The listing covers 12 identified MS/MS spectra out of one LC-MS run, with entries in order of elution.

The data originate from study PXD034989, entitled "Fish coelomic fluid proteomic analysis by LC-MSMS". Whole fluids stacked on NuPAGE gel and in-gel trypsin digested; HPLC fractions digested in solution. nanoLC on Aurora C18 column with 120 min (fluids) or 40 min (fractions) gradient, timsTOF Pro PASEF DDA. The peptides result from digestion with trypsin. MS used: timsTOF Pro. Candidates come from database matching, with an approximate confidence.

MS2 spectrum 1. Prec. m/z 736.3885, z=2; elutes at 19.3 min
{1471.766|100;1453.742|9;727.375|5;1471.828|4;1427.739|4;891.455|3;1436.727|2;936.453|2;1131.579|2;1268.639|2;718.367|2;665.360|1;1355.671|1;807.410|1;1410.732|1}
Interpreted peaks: 665.360 (y5), 891.455 (y7), 807.410 (b7), 936.453 (b8), 1131.579 (y9-NH3), 1268.639 (y10-NH3), 1355.671 (y11-NH3), 727.375 (prec-H2O 2+), 1471.766 (prec)
First choice: VSHTRPEEITFR
Estimated probability: 90%
Competing matches: nothing close
Bond coverage: 3 of 11

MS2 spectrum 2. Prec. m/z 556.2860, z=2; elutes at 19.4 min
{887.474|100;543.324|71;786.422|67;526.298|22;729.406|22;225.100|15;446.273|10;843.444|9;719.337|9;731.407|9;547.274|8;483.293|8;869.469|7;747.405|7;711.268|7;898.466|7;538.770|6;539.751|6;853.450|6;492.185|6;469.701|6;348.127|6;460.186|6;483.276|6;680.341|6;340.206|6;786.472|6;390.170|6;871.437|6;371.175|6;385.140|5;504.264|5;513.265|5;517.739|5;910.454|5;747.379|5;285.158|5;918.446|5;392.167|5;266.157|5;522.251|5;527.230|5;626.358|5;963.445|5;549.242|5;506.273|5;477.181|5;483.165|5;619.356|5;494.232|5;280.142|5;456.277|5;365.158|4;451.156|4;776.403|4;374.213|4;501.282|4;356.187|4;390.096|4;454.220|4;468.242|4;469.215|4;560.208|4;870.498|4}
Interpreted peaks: 446.273 (y4), 543.324 (y5), 729.406 (y6), 786.422 (y7), 887.474 (y8), 225.100 (b2), 526.298 (y5-NH3), 869.469 (y8-H2O), 504.264 (y9-NH3 2+), 365.158 (b4-H2O), 719.337 (b7-H2O), 547.274 (prec-H2O 2+)
First choice: SHTGWPAVTR
Estimated probability: 99%
Competing matches: nothing close
Bond coverage: 5 of 9

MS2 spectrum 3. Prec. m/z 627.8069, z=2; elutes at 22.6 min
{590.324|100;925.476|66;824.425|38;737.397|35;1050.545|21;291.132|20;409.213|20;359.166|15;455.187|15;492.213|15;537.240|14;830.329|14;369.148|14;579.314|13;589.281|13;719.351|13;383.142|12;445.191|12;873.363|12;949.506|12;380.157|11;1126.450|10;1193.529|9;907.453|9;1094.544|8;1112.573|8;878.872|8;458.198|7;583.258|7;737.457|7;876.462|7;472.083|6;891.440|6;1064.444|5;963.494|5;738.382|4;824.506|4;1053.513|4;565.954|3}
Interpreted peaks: 590.324 (y5), 737.397 (y6), 824.425 (y7), 925.476 (y8), 1053.513 (y9), 907.453 (y8-H2O)
First choice: GSGQTSFSSQIR
Estimated probability: 90%
Competing matches: nothing close
Bond coverage: 5 of 11

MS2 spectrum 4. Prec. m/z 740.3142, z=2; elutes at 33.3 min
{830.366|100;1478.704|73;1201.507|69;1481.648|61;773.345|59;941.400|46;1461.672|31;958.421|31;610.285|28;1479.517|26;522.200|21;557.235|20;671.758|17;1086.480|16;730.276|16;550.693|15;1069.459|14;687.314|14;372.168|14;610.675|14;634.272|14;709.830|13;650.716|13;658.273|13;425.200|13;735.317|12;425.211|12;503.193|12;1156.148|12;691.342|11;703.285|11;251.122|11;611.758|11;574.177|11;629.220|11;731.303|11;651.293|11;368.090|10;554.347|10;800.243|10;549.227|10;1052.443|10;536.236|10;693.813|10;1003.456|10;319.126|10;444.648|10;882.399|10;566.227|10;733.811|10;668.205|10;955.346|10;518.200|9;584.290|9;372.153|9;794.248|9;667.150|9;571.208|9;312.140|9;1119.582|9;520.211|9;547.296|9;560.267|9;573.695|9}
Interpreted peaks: 425.200 (y3), 610.285 (y5), 773.345 (y6), 830.366 (y7), 958.421 (y8), 1086.480 (y9), 1201.507 (y10), 522.200 (b4), 536.236 (y4-NH3), 941.400 (y8-NH3), 1069.459 (y9-NH3), 251.122 (a2), 731.303 (prec-H2O 2+), 372.153 (int DQQ), 503.193 (int MDQQ)
First choice: FMDQQGYGQDYK
Estimated probability: 99%
Competing matches: nothing close
Bond coverage: 7 of 11

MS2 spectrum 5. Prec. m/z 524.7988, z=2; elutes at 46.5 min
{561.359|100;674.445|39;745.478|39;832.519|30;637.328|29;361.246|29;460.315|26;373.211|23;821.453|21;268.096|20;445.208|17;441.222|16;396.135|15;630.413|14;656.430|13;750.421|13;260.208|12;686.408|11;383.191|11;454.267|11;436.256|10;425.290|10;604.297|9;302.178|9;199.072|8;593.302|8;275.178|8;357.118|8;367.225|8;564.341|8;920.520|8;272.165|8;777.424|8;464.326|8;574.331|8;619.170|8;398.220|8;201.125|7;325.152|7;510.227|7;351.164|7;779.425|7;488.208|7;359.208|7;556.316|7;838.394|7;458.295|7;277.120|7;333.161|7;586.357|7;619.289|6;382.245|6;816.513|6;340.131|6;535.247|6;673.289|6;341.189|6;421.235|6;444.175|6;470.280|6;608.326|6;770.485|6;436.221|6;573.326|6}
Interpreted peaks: 361.246 (y3), 460.315 (y4), 561.359 (y5), 674.445 (y6), 745.478 (y7), 832.519 (y8), 656.430 (y6-H2O), 199.072 (b2-H2O), 373.211 (int TSAL)
First choice: DTSALTVTLK
Estimated probability: 99%
Competing matches: nothing close
Bond coverage: 6 of 9

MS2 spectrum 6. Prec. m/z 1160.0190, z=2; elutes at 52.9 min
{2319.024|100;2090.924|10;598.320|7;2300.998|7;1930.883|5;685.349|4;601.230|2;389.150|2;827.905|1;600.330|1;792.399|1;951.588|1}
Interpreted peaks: 598.320 (y5), 685.349 (y6), 1930.883 (y17), 2090.924 (y18), 389.150 (b3), 601.230 (b5), 2319.024 (prec)
First choice: VEC[Carbamidomethyl]PDPNVM[Oxidation]EYGNISPPQEK
Estimated probability: 90%
Competing matches: nothing close
Bond coverage: 5 of 19

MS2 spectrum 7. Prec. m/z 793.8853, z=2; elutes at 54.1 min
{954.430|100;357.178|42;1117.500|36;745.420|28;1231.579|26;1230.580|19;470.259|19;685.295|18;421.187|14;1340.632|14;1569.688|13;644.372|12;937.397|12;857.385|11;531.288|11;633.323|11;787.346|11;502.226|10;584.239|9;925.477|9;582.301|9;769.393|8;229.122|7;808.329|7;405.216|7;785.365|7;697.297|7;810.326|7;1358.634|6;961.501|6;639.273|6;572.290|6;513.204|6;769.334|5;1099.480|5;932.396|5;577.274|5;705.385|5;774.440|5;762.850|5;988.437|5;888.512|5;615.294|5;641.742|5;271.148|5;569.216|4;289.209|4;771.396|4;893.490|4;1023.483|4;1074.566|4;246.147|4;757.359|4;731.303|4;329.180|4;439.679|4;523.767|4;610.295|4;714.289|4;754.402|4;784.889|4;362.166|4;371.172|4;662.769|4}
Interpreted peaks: 421.187 (y3), 584.239 (y4), 685.295 (y5), 857.385 (y7), 954.430 (y8), 1117.500 (y9), 1230.580 (y10), 1358.634 (y11), 229.122 (b2), 357.178 (b3), 470.259 (b4), 633.323 (b5), 937.397 (y8-NH3), 1099.480 (y9-H2O), 1340.632 (y11-H2O), 329.180 (a3), 784.889 (prec-H2O 2+), 785.365 (prec-NH3 2+), 405.216 (int QIY), 1231.579 (y10 isotope)
First choice: DIQIYPATTYC[Carbamidomethyl]NK
Estimated probability: 99%
Competing matches: nothing close
Bond coverage: 8 of 12

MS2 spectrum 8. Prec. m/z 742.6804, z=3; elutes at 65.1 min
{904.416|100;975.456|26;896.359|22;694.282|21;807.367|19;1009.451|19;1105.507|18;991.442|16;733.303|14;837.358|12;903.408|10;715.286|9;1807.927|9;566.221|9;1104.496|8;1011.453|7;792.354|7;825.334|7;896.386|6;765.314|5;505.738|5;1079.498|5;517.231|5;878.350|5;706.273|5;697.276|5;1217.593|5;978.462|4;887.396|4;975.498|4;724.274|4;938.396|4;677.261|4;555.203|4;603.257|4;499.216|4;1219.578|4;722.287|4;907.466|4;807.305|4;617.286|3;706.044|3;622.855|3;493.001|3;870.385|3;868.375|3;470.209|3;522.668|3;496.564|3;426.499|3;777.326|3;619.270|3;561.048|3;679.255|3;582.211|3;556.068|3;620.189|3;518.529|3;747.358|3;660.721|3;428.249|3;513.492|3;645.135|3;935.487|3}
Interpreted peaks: 566.221 (y5), 694.282 (y6), 807.367 (y7), 904.416 (y8), 975.456 (y9), 1104.496 (y10), 1217.593 (y11), 747.358 (y13 2+), 517.231 (b6), 733.303 (b8), 896.359 (b9), 1009.451 (b10), 677.261 (y6-NH3), 887.396 (y8-NH3), 499.216 (b6-H2O), 715.286 (b8-H2O), 878.350 (b9-H2O), 991.442 (b10-H2O)
First choice: ATAASDSEYIIEAPLQDC[Carbamidomethyl]GSK
Estimated probability: 99%
Competing matches: nothing close
Bond coverage: 10 of 20

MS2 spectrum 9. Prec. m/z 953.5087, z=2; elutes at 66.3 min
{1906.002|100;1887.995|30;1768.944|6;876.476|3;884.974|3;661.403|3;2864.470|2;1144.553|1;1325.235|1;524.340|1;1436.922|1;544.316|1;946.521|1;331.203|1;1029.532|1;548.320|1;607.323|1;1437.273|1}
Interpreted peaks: 544.316 (y5), 1029.532 (y9), 1144.553 (y10), 1768.944 (y16), 884.974 (y16 2+), 548.320 (b5), 661.403 (b6), 1906.002 (prec)
First choice: HPLSLITDNELEAQVAR
Estimated probability: 90%
Competing matches: nothing close
Bond coverage: 6 of 16

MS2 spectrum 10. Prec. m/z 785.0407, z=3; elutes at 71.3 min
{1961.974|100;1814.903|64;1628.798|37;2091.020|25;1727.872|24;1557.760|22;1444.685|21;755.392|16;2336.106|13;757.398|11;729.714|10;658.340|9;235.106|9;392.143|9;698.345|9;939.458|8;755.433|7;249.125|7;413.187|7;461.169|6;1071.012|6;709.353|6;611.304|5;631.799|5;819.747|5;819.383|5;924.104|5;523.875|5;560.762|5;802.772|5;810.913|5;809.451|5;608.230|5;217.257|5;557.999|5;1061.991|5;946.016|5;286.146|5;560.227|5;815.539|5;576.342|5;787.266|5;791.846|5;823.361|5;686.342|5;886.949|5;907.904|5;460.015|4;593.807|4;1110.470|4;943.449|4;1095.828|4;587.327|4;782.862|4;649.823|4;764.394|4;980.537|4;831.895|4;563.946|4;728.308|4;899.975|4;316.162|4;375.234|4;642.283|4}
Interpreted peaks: 658.340 (y6), 755.392 (y7), 593.807 (y11 2+), 1444.685 (y13), 1557.760 (y14), 1628.798 (y15), 1727.872 (y16), 1814.903 (y17), 1961.974 (y18), 2091.020 (y19), 392.143 (b3), 608.230 (b5-H2O), 235.106 (a2)
First choice: DFEFSVAIEESSEKPPADVEK
Estimated probability: 99%
Competing matches: nothing close
Bond coverage: 10 of 20

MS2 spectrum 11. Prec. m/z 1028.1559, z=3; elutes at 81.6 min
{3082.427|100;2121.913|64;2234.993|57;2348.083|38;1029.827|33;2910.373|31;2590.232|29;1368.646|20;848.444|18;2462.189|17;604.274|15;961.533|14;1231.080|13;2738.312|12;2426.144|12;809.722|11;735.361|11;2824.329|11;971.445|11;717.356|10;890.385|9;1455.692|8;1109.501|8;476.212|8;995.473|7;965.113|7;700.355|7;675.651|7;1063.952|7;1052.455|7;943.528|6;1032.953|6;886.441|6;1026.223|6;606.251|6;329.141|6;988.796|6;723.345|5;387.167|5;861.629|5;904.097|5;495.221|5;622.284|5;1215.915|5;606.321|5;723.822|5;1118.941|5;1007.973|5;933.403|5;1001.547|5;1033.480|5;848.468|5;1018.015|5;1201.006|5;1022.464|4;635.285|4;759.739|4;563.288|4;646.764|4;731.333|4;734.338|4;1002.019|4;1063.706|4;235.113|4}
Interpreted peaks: 700.355 (y6), 886.441 (y8), 723.822 (y12 2+), 1032.953 (y18 2+), 2121.913 (y19), 2234.993 (y20), 2348.083 (y21), 1231.080 (y22 2+), 1368.646 (y24 2+), 2910.373 (y26), 1455.692 (y26 2+), 622.284 (b6), 735.361 (b7), 848.444 (b8), 961.533 (b9), 1052.455 (y19-H2O 2+), 1109.501 (y20-NH3 2+), 329.141 (b4-H2O), 476.212 (b5-H2O), 604.274 (b6-H2O), 717.356 (b7-H2O), 943.528 (b9-H2O), 1001.547 (b10-NH3), 1022.464 (prec-NH3 3+), 3082.427 (prec)
First choice: TASSFQLLLGLSSDTDREDC[Carbamidomethyl]VSLMDGHK
Estimated probability: 90%
Competing matches: nothing close
Bond coverage: 10 of 27

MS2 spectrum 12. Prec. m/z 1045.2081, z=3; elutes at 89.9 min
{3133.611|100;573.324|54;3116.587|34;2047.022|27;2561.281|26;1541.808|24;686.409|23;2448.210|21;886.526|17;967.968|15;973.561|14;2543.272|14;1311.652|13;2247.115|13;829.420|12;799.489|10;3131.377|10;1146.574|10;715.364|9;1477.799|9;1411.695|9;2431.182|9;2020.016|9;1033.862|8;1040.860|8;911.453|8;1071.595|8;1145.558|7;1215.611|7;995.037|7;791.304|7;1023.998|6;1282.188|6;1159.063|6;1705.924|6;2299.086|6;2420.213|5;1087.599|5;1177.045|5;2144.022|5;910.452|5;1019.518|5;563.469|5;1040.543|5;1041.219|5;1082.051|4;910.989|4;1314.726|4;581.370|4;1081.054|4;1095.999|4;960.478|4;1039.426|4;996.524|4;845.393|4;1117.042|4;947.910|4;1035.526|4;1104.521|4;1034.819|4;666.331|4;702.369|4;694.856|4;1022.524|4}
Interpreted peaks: 573.324 (y5), 686.409 (y6), 799.489 (y7), 886.526 (y8), 973.561 (y9), 1087.599 (y10), 1314.726 (y12), 1477.799 (y13), 1705.924 (y15), 995.037 (y18 2+), 581.370 (b5), 1145.558 (b9), 1541.808 (b13), 910.452 (b15 2+), 2047.022 (b17), 1023.998 (b17 2+), 1081.054 (b18 2+), 2448.210 (b21), 2561.281 (b22), 1311.652 (b11-H2O), 1411.695 (b12-NH3), 2144.022 (b18-NH3), 1159.063 (b20-H2O 2+), 2431.182 (b21-NH3), 1215.611 (b21-H2O 2+), 2543.272 (b22-H2O), 2420.213 (a21), 3133.611 (prec), 791.304 (int PEC[Carbamidomethyl]FEQ)
First choice: LKIPEC[Carbamidomethyl]FEQPSVLDYNLNSSLLPSEIK
Estimated probability: 90%
Competing matches: nothing close
Bond coverage: 12 of 26